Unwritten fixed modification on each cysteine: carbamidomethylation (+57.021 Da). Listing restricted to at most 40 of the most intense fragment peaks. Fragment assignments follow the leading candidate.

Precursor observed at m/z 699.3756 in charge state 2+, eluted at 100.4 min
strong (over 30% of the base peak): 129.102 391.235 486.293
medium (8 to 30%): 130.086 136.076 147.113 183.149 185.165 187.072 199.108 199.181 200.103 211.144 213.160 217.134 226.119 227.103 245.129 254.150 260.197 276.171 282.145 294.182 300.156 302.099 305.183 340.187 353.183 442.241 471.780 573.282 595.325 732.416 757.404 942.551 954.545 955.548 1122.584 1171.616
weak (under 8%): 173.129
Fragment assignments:
| m/z | ion |
|---|---|
| 129.102 | y1-H2O |
| 130.086 | y1-NH3 |
| 147.113 | y1 |
| 276.171 | b2 |
| 294.182 | y2 |
| 302.099 | int. DAD |
| 391.235 | y3 |
| 595.325 | y5 |
| 1122.584 | y10 |
Proposed sequence: FKDADLIGFPFK, 0.90
Elemental formula: C69H100N14O17 | Monoisotopic mass: 1396.7391 Da | Precursor mass error: -1.7 ppm | Matched intensity: 36% | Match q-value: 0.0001 | Protein match: Proline--tRNA ligase (proS, Q8RIE2) | Residues: 515-526 | Organism: Fusobacterium nucleatum | Order not fixed by the main ion series: F1-K2, D3-I7, G8-F9
Likely also present: EGLAQVVLVGNQEAIMHSAK [z=3] - b2 187.072, b3 300.156, y3 305.183, y4 442.241, y5 573.282, y7 757.404

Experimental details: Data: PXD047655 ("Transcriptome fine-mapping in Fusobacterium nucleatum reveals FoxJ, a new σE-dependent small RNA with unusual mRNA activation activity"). The analysed material came from Fusobacterium nucleatum subsp. nucleatum ATCC 23726. Recorded for this sample: strain: ATCC 23726; material: cells; genome: NZ_CP028109.1. The peptides come from proteins digested with trypsin. Fragmentation was carried out by HCD, with Orbitrap Fusion as the instrument.